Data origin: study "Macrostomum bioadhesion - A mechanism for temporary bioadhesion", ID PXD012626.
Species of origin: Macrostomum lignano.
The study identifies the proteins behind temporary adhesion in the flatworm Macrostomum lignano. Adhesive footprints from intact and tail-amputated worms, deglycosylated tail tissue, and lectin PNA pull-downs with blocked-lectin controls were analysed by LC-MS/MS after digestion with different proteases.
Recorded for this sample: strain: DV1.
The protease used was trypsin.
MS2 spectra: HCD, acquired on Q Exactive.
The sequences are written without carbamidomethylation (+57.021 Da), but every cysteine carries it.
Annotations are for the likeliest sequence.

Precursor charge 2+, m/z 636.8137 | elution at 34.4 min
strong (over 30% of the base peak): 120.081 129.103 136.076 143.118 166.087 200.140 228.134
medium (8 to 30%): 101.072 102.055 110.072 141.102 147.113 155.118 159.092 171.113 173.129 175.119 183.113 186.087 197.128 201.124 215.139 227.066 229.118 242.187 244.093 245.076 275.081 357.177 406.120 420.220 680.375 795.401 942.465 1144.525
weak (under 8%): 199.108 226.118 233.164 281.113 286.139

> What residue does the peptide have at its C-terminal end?
R (arginine).

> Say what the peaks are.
{"y1": 175.119, "y4": 420.220, "y6": 680.375, "y7": 795.401, "y8": 942.465, "y10": 1144.525, "b2-NH3": 199.108, "imm. F": 120.081}

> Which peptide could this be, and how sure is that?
{"KSDFDFISGTR": "99%"}

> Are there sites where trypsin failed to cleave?
n = 1; after K1.

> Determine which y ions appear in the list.
y1, y4, y6, y7, y8 and y10.

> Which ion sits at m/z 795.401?
Identity of m/z 795.401: y7 - the last 7 residues (DFISGTR), charge 1+.

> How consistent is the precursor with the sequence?
Calc. m/z 636.8146, error -1.4 ppm.